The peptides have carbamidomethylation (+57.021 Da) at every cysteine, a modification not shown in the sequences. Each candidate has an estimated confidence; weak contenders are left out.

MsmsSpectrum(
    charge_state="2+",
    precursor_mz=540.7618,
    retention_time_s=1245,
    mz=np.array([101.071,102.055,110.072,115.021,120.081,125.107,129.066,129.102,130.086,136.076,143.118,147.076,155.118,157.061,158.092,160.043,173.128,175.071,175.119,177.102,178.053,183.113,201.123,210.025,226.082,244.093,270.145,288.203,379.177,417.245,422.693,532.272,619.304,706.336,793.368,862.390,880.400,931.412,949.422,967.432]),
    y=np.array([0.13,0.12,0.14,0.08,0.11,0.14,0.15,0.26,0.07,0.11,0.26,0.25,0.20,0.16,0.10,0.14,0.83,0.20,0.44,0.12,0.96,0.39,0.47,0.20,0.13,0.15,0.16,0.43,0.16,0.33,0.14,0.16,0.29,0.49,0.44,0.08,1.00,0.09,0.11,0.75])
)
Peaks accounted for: 880.400 (y8), 173.128 (a2), 967.432 (y9), 706.336 (y6), 201.123 (b2), 175.119 (y1), 793.368 (y7), 288.203 (y2), 183.113 (b2-H2O), 417.245 (y3), 619.304 (y5), 147.076 (int(SS-CO)), 175.071 (int(SS)), 157.061 (int(SS-H2O)), 532.272 (y4), 270.145 (b3-H2O), 102.055 (imm. E), 949.422 (y9-H2O), 158.092 (y1-NH3), 862.390 (y8-H2O)
Matches:
1. LSSSSSDELR, probability 0.99
PTMs: none | Formula: C42H73N13O20 | Calculated mass: 1079.5095 Da | Error: -0.4 ppm | Matched intensity: 66% | Bonds covered: 9 of 9 | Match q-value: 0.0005

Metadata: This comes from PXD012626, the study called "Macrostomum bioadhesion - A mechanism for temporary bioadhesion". Species sampled: Macrostomum lignano. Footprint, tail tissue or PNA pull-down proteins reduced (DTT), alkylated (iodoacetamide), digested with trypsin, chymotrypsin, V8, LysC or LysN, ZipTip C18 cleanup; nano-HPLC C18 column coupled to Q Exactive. Recorded for this sample: strain: DV1; material: adhesive footprints. The proteins were cleaved with trypsin. Acquired on Q Exactive with HCD.